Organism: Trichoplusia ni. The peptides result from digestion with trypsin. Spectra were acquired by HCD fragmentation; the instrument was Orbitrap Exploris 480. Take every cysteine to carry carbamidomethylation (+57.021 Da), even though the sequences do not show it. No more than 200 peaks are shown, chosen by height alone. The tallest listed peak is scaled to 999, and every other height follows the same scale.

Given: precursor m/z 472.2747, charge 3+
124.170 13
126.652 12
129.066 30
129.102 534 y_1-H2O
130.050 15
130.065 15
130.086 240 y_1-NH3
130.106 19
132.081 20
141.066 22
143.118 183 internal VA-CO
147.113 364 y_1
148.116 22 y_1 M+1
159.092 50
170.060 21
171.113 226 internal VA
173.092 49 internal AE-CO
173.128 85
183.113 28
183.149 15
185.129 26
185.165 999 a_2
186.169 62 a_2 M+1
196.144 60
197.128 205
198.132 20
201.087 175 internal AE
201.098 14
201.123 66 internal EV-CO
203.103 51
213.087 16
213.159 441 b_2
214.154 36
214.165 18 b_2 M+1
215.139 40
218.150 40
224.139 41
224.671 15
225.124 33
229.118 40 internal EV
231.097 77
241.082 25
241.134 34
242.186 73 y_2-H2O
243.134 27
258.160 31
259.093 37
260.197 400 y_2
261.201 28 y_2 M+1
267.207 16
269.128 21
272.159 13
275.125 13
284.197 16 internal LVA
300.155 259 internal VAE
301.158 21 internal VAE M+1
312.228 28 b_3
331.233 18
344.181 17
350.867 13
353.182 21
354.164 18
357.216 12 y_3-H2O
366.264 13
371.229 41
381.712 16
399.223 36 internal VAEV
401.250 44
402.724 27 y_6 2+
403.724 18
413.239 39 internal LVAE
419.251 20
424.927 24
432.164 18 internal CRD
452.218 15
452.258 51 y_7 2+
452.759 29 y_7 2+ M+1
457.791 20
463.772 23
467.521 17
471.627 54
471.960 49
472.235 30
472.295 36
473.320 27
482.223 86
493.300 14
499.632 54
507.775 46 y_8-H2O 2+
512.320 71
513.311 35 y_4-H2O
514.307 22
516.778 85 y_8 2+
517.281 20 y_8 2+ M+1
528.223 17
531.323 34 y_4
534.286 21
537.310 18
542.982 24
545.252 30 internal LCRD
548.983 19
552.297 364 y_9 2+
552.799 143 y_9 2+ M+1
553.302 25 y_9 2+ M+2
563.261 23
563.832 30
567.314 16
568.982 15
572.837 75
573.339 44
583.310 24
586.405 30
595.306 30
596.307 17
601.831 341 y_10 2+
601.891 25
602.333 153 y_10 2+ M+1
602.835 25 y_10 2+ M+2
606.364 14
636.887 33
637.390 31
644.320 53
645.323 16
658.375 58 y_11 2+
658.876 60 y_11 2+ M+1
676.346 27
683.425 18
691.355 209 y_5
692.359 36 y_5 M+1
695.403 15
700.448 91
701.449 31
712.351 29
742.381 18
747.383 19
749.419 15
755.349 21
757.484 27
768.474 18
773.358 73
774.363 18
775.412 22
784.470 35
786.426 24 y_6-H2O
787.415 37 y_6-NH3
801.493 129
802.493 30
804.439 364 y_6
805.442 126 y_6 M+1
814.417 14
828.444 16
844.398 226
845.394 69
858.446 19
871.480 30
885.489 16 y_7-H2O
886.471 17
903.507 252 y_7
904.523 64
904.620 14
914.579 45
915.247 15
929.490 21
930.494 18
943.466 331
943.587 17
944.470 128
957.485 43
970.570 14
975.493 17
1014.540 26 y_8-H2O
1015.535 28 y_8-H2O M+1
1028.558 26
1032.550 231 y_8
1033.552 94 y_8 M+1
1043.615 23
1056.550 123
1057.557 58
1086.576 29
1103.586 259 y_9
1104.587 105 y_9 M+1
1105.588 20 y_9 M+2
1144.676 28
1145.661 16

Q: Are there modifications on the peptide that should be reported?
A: No, none.

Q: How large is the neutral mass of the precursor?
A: Result 1413.802 Da; calc: (m/z − 1.00728) × 3.

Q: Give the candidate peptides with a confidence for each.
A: VLVAEVLCRDIK (prob. 0.99)

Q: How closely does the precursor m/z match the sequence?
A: A theoretical m/z of 472.2744 puts the error at +0.6 ppm.

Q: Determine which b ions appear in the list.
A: b2 and b3.

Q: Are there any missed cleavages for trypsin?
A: Yes, 1; the enzyme did not cut after R9.